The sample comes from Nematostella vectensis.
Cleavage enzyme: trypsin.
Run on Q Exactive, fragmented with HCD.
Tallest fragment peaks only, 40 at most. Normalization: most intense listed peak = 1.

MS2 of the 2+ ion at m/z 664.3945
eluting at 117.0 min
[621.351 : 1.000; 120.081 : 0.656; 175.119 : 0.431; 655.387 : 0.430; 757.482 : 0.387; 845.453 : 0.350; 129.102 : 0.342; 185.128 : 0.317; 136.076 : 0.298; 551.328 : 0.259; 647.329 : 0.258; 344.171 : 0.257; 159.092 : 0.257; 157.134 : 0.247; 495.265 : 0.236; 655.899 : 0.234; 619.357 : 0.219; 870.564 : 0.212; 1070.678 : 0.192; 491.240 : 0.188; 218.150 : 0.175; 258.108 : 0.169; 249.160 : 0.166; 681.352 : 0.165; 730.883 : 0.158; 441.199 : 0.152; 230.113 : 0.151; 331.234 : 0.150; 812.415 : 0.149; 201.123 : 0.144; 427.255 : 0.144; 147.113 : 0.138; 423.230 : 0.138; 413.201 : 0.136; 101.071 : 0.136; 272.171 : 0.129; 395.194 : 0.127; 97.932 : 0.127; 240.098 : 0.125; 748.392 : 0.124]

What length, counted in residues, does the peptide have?
Residues: 12.

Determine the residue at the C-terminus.
Lysine, i.e. K.

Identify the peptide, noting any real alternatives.
QETVIAEILLAK
Reliability: firm
Other candidates: none close

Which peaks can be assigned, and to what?
mz,ion
147.113,y1
218.150,y2
331.234,y3
757.482,y7
870.564,y8
1070.678,y10
258.108,b2
129.102,y1-H2O
201.123,y2-NH3
240.098,b2-H2O
441.199,b4-NH3
101.071,a1
230.113,a2
655.387,parent-H2O^2
427.255,int IAEI

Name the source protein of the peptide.
Aldehyde dehydrogenase domain-containing protein (NEMVEDRAFT_v1g170078, A7SFM8), residues 61 to 72.